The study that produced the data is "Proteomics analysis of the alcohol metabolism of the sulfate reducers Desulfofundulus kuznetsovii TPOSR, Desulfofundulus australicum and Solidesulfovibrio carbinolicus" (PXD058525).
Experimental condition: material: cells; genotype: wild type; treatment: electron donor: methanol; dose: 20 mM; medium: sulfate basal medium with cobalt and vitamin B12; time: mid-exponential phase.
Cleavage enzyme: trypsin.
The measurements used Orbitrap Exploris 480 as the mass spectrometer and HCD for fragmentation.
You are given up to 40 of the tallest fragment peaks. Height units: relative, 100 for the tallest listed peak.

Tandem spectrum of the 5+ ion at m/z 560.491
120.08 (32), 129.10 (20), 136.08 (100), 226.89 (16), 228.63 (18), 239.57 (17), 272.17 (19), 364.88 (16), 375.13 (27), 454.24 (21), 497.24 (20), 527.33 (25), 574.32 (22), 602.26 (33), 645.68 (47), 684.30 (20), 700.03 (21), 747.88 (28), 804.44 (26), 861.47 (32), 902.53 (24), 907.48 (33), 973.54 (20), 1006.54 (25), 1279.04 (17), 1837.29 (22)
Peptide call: QDMLNVYDVLLHDHVVMMKDAALK
Conf.: 90%
Formula: C123H200N32O36S3
Backbone bonds with an ion: 8 of 23
Source protein: Large ribosomal subunit protein uL4 (rplD, A0A4V0YR38)
Precursor neutral mass: 2797.419 Da
Matched peaks:
* 907.48 = y8
* 454.24 = y8++
* 1006.54 = y9
* 747.88 = y13++
* 574.32 = y15+++
* 645.68 = y17+++
* 700.03 = y18+++
* 375.13 = b3
* 602.26 = b5
* 129.10 = y1-H2O
* 684.30 = b6-NH3
* 136.08 = immonium Y